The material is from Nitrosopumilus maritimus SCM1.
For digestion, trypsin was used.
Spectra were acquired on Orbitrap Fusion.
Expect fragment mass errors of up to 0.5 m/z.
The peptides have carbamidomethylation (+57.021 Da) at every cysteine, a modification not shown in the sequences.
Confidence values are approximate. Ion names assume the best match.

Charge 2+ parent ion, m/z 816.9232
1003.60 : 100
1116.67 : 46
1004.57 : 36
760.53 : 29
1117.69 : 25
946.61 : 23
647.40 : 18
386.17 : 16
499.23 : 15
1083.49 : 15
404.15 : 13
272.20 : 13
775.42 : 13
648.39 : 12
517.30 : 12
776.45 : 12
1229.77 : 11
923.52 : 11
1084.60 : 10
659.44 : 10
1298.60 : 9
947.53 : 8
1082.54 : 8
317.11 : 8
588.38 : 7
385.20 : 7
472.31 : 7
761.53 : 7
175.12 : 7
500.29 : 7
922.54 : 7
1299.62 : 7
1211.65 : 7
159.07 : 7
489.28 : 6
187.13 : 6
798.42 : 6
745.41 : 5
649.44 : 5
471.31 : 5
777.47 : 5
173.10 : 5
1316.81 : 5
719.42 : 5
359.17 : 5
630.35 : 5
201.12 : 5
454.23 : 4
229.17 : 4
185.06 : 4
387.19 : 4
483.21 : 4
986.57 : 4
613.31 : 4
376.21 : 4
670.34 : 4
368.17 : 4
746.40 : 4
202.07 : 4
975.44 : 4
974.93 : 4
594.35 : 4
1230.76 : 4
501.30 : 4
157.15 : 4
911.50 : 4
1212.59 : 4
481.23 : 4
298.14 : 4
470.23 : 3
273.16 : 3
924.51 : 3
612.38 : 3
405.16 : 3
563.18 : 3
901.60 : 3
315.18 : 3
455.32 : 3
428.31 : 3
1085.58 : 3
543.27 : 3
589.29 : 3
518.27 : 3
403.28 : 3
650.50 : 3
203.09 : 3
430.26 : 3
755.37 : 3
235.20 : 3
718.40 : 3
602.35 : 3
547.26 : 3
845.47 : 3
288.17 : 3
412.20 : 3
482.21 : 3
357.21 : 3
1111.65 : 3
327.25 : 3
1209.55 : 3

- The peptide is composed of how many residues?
  It contains 15 residues.

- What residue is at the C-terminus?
  Arginine [R].

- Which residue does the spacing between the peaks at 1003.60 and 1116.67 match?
  The spacing comes out at 113.07. That corresponds to leucine or isoleucine (L/I), residue mass 113.08.

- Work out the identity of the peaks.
  * 157.15 = y1-18
* 159.07 = immonium W
* 185.06 = b2-18
* 288.17 = y2
* 317.11 = b3
* 376.21 = a4
* 386.17 = b4-18
* 404.15 = b4
* 405.16 = b4 M+1
* 489.28 = a5
* 499.23 = b5-18
* 517.30 = b5
* 518.27 = b5 M+1
* 588.38 = y5
* 589.29 = y5 M+1
* 602.35 = a6
* 612.38 = b6-18
* 613.31 = b6-17
* 630.35 = b6
* 659.44 = y6
* 670.34 = b7-17
* 760.53 = y7
* 761.53 = y7 M+1
* 845.47 = a8
* 946.61 = y8
* 947.53 = y8 M+1
* 986.57 = y9-17
* 1003.60 = y9
* 1004.57 = y9 M+1
* 1116.67 = y10
* 1117.69 = y10 M+1
* 1229.77 = y11
* 1230.76 = y11 M+1
* 1316.81 = y12

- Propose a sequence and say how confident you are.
  SDNSLIGWTASNVLR
Confidence: confident, 99%

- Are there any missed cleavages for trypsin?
  None.

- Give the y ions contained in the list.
  y2, y5, y6, y7, y8, y9, y10, y11 and y12.

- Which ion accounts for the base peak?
  m/z 1003.60 is y9: the last 9 residues (GWTASNVLR), charge 1+.

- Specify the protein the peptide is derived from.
  NACHT domain-containing protein (Nmar_1472, A9A4R4), residues 652 to 666.